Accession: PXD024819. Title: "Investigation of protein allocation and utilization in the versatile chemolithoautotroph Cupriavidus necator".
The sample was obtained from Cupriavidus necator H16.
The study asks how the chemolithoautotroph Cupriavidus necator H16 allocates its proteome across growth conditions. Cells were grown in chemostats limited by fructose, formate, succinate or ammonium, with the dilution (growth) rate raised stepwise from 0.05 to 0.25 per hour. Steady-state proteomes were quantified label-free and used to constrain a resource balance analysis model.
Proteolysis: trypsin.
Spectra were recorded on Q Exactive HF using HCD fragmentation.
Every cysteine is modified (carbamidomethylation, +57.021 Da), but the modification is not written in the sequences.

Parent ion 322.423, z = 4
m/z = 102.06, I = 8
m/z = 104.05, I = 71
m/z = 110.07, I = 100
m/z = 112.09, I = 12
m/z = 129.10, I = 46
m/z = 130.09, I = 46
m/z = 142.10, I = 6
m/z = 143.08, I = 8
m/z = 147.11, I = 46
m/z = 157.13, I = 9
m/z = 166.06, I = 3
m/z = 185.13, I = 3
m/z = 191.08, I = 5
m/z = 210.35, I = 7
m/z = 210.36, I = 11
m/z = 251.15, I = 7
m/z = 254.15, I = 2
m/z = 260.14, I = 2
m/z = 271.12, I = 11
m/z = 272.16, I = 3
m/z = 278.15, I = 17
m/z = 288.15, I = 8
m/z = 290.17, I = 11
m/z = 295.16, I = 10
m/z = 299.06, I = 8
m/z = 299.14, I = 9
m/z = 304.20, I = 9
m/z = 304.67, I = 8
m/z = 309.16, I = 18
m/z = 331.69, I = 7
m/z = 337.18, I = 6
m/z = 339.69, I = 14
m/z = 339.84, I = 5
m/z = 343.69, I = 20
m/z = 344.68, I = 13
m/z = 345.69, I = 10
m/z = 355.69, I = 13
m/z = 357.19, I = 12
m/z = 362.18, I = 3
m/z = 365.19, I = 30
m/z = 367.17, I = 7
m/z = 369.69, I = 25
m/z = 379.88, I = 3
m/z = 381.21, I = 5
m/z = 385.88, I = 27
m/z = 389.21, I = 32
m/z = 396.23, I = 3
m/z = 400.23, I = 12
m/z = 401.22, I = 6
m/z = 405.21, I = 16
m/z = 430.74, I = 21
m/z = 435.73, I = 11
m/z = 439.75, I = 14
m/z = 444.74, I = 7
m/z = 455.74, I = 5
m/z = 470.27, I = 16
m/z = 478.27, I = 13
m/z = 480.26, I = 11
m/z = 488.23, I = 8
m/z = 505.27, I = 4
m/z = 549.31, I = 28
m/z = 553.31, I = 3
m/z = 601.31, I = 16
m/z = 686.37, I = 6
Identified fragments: y1 +K at 147.11; y2 +M at 278.15; y3 +S at 365.19; y4 +L at 478.27; y5 +A at 549.31; y6 +H at 686.37; y6++ at 343.69; y7++ +I at 400.23; y10+++ +RAE at 385.88; b2 +MR at 288.15; b4 +AE at 488.23; b5 +I at 601.31; b6++ +H at 369.69; b7++ +A at 405.21; b9++ +LS at 505.27; y1-H2O at 129.10; y1-NH3 at 130.09; y2-H2O at 260.14; y8-H2O++ at 455.74; b2-NH3 at 271.12; int AL-CO at 157.13; int AL at 185.13; int IH at 251.15; int ALS-H2O at 254.15; int ALS at 272.16; int RAE at 357.19; int RAEI at 470.27; imm E at 102.06; imm M at 104.05; imm H at 110.07; imm R-NH3 at 112.09
Proposed sequence: MRAEIHALSMK
Probability: 99%
Modified residues: none
Chemical formula: C54H95N17O15S2
Theoretical neutral mass: 1285.6635 Da
Backbone bonds with an ion: 9 of 10
Protein: BolA family transcriptional regulator (bolA, Q0K684)
Neutral mass: 1285.663 Da